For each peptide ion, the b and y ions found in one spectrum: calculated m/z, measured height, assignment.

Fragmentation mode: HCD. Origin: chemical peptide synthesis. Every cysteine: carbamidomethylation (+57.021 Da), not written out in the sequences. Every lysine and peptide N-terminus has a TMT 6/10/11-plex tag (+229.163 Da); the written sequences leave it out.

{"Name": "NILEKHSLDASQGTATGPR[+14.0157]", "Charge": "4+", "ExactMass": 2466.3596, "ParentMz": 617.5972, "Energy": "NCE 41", "peakList": [[172.108,60,"y3²⁺"],[189.135,130,"y1"],[286.187,50,"y2"],[343.209,180,"y3"],[344.213,180,"b1"],[398.585,250,"b6³⁺"],[427.596,360,"b7³⁺"],[444.257,300,"y4"],[457.297,280,"b2"],[465.290,50,"b8³⁺"],[503.633,689,"b9³⁺"],[515.294,270,"y5"],[527.312,110,"b10³⁺"],[528.845,999,"b5²⁺"],[556.322,50,"b11³⁺"],[570.381,110,"b3"],[590.322,20,"y15³⁺"],[597.374,270,"b6²⁺"],[599.009,20,"b12³⁺"],[616.341,150,"y6"],[618.016,80,"b13³⁺"],[640.890,140,"b7²⁺"],[673.363,460,"y7"],[675.377,40,"b15³⁺"],[697.432,50,"b8²⁺"],[699.424,140,"b4"],[754.945,350,"b9²⁺"],[790.464,80,"b10²⁺"],[801.421,90,"y8"],[833.980,30,"b11²⁺"],[888.453,60,"y9"],[959.490,40,"y10"],[1074.517,40,"y11"]]}

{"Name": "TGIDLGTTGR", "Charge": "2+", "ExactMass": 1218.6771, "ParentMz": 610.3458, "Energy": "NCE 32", "peakList": [[175.119,150,"y1"],[232.140,30,"y2"],[331.218,130,"b1"],[333.188,30,"y3"],[388.239,70,"b2"],[434.236,10,"y4"],[491.257,50,"y5"],[501.323,90,"b3"],[604.341,999,"y6"],[616.350,919,"b4"],[719.368,90,"y7"],[729.434,90,"b5"],[786.456,120,"b6"],[832.452,30,"y8"],[887.504,110,"b7"],[889.474,180,"y9"],[988.551,60,"b8"],[1045.573,90,"b9"]]}

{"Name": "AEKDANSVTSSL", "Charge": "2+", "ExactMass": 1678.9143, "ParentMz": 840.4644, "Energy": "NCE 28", "peakList": [[219.134,110,"y2"],[301.207,50,"b1"],[306.166,40,"y3"],[407.214,90,"y4"],[430.250,80,"b2"],[506.282,20,"y5"],[544.311,180,"b6²⁺"],[587.827,400,"b7²⁺"],[593.314,20,"y6"],[637.361,929,"b8²⁺"],[687.885,999,"b9²⁺"],[731.401,689,"b10²⁺"],[774.917,629,"b11²⁺"],[778.394,60,"y8"],[787.508,30,"b3"],[902.535,150,"b4"],[973.572,30,"b5"],[1087.615,40,"b6"],[1174.647,20,"b7"],[1250.679,20,"y10"],[1273.715,80,"b8"],[1374.763,20,"b9"],[1379.722,20,"y11"]]}

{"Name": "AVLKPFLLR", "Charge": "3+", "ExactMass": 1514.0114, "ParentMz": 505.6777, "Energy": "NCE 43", "peakList": [[175.119,919,"y1"],[288.203,90,"y2"],[301.207,310,"b1"],[400.276,380,"b2"],[401.287,70,"y3"],[435.812,999,"b4²⁺"],[501.837,70,"y6²⁺"],[513.360,230,"b3"],[548.355,70,"y4"],[557.873,789,"b6²⁺"],[558.379,490,"y7²⁺"],[607.913,90,"y8²⁺"],[614.415,200,"b7²⁺"],[645.408,430,"y5"],[670.957,100,"b8²⁺"],[1115.750,80,"y7"]]}

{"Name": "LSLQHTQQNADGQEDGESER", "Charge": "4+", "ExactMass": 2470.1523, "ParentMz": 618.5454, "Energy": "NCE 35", "peakList": [[175.119,440,"y1"],[391.194,593,"y3"],[404.748,102,"b5²⁺"],[455.271,254,"b6²⁺"],[519.301,271,"b7²⁺"],[520.236,254,"y4"],[577.258,999,"y5"],[583.330,508,"b8²⁺"],[640.351,626,"b9²⁺"],[671.429,169,"b4"],[675.870,356,"b10²⁺"],[692.285,999,"y6"],[733.383,474,"b11²⁺"],[761.894,203,"b12²⁺"],[808.488,220,"b5"],[821.327,711,"y7"],[825.924,102,"b13²⁺"],[909.536,152,"b6"]]}

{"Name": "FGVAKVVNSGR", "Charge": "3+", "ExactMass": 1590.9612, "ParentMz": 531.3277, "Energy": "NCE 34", "peakList": [[175.119,739,"y1"],[232.140,80,"y2"],[319.172,90,"y3"],[377.239,270,"b1"],[433.215,150,"y4"],[434.260,110,"b2"],[481.315,769,"b5²⁺"],[494.809,100,"y7²⁺"],[530.327,460,"y8²⁺"],[530.850,999,"b6²⁺"],[532.284,250,"y5"],[533.328,210,"b3"],[579.861,200,"y9²⁺"],[580.384,829,"b7²⁺"],[604.366,80,"b4"],[608.372,799,"y10²⁺"],[631.352,150,"y6"],[637.405,589,"b8²⁺"],[680.921,300,"b9²⁺"],[709.432,779,"b10²⁺"]]}

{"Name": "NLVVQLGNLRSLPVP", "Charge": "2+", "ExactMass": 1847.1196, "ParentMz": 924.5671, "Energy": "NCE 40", "peakList": [[116.071,110,"y1"],[215.139,50,"y2"],[312.192,50,"y3"],[344.213,949,"b1"],[457.297,999,"b2"],[556.366,889,"b3"],[655.434,420,"b4"],[668.917,190,"b10²⁺"],[712.433,120,"b11²⁺"],[768.975,110,"b12²⁺"],[781.493,80,"y7"],[783.493,370,"b5"],[817.501,90,"b13²⁺"],[867.035,80,"b14²⁺"],[896.577,150,"b6"],[952.557,210,"y9"],[953.598,200,"b7"],[1065.641,180,"y10"],[1067.641,80,"b8"],[1193.700,170,"y11"],[1292.769,350,"y12"],[1391.837,160,"y13"],[1504.921,90,"y14"]]}

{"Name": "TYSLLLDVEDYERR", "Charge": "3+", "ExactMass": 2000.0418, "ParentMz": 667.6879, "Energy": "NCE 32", "peakList": [[166.114,639,"y2²⁺"],[175.119,230,"y1"],[312.167,749,"y4²⁺"],[331.220,150,"y2"],[369.680,230,"y5²⁺"],[434.201,50,"y6²⁺"],[483.736,999,"y7²⁺"],[494.281,30,"b2"],[541.249,80,"y8²⁺"],[581.313,110,"b3"],[623.326,70,"y4"],[654.333,50,"y10²⁺"],[694.397,400,"b4"],[738.353,40,"y5"],[754.391,60,"y12²⁺"],[807.481,390,"b5"],[835.922,110,"y13²⁺"],[867.396,60,"y6"],[913.972,210,"b13²⁺"],[966.464,50,"y7"],[1035.592,509,"b7"],[1134.661,50,"b8"],[1194.575,30,"y9"],[1263.703,40,"b9"],[1378.730,160,"b10"],[1670.838,70,"y13"]]}

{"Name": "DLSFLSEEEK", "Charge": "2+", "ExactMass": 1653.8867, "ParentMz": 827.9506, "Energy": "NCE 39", "peakList": [[345.197,999,"b1"],[376.276,519,"y1"],[458.281,280,"b2"],[505.318,250,"y2"],[545.313,519,"b3"],[634.361,150,"y3"],[692.382,360,"b4"],[763.404,90,"y4"],[805.466,230,"b5"],[850.436,270,"y5"],[892.498,100,"b6"],[963.520,110,"y6"],[1021.540,100,"b7"],[1110.588,50,"y7"],[1150.583,50,"b8"],[1197.620,60,"y8"],[1279.625,30,"b9"],[1310.704,40,"y9"]]}

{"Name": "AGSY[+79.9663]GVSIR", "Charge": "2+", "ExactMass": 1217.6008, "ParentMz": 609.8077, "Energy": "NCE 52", "peakList": [[175.119,999,"y1"],[288.203,90,"y2"],[301.207,240,"b1"],[358.229,220,"b2"],[375.235,110,"y3"],[445.261,360,"b3"],[474.303,30,"y4"],[531.325,50,"y5"],[688.290,110,"b4"],[745.312,200,"b5"],[844.380,30,"b6"]]}

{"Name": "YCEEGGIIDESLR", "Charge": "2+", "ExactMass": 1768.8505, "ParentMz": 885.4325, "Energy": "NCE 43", "peakList": [[175.119,939,"y1"],[288.203,150,"y2"],[375.235,410,"y3"],[393.234,390,"b1"],[504.278,999,"y4"],[553.264,260,"b2"],[619.305,70,"y5"],[682.307,250,"b3"],[732.389,30,"y6"],[811.349,190,"b4"],[868.371,140,"b5"],[902.494,40,"y8"],[925.392,729,"b6"],[959.516,160,"y9"],[1038.476,250,"b7"],[1088.558,80,"y10"],[1151.560,60,"b8"],[1217.601,40,"y11"],[1266.587,120,"b9"],[1377.631,70,"y12"]]}